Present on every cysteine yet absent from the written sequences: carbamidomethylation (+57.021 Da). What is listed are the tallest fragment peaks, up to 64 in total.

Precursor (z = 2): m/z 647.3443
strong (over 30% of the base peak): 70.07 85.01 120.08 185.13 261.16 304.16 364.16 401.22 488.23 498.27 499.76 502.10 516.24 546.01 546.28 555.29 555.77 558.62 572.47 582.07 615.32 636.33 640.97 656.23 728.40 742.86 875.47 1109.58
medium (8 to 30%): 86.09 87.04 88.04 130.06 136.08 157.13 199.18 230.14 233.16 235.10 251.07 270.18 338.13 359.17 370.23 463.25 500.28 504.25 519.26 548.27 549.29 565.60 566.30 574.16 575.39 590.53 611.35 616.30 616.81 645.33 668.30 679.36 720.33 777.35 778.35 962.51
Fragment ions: y6 at 728.40; b2 at 185.13; y4 at 516.24; y5 at 615.32; y7 at 875.47; y9-H2O 2+ at 546.28; b4-H2O at 401.22; y2 at 304.16; y9 at 1109.58; imm P at 70.07; y9 2+ at 555.29; imm L/I at 86.09; y8 at 962.51; b5 at 566.30; a2 at 157.13
Hits: {"AIFSFIVPDQ[+0.9840]R": 0.99}
Modifications: deamidation on Q10; Precursor error: -1.9 ppm; Intensity explained: 34%; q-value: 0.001; Protein match: Mitochondrial outer membrane protein porin of 36 kDa (L484_021090, W9R9M3); Position in protein: 92-102; Neutral mass: 1292.674 Da; Order not shown by the fragments: A1-I2, P8-D9, Q10-R11

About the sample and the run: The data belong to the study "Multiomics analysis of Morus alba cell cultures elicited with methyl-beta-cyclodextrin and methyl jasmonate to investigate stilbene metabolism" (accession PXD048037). organism=Morus alba. Morus alba cell suspension cultures were elicited with methyl-beta-cyclodextrin plus methyl jasmonate to study stilbene biosynthesis. Elicited and control cultures were sampled over a time course, and label-free proteomics was run at 24, 48 and 72 hours alongside RNA-seq used to reannotate the genome. The sample: material: suspension culture cells; extract: total protein, phenol extraction, tryptic digest; time: 72 h. Digestion enzyme: trypsin. Peptides were fragmented with CID and the spectra were recorded on 6550 iFunnel Q-TOF LC/MS.